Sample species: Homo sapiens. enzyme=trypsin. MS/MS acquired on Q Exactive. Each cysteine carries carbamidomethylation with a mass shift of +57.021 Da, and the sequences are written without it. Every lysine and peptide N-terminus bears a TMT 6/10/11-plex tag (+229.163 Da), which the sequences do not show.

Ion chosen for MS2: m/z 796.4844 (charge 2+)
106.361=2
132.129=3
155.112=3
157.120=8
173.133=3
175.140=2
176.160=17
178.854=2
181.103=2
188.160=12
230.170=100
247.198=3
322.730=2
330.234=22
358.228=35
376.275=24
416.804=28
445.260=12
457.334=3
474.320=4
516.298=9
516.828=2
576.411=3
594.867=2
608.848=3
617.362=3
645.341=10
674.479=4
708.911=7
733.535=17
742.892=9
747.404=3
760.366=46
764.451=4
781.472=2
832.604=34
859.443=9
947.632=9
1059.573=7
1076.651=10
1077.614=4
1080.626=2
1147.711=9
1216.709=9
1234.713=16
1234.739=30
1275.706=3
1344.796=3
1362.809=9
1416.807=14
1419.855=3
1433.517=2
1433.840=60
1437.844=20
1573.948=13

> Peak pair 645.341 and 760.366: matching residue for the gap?
Measured gap 115.025 versus residue mass 115.027: a match to aspartate (D).

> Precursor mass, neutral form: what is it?
With 1.00728 as the proton mass, (m/z − 1.00728) × 2 = 1590.954 Da.

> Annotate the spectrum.
230.17 [cleaved tag] | 330.23 [a1] | 358.23 [b1] | 376.28 [y1] | 445.26 [b2] | 457.33 [int VK] | 474.32 [y4++] | 516.30 [b3] | 608.85 [b7++] | 645.34 [b4] | 733.54 [y2] | 760.37 [b5] | 832.60 [y3] | 859.44 [b6] | 947.63 [y4] | 1147.71 [y6] | 1216.71 [b7] | 1234.74 [y7]

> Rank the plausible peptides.
QSAEDVKK (confidence 99%)

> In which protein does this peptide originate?
Laminin subunit beta-1 (LAMB1, P07942), residues 1681 to 1688.

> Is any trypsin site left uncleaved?
The missed-cleavage count is 1, with no cut after K7.

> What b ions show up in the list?
b1, b2, b3, b4, b5, b6 and b7.

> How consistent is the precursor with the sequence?
By calculation the m/z is 796.4848, which means an error of -0.4 ppm.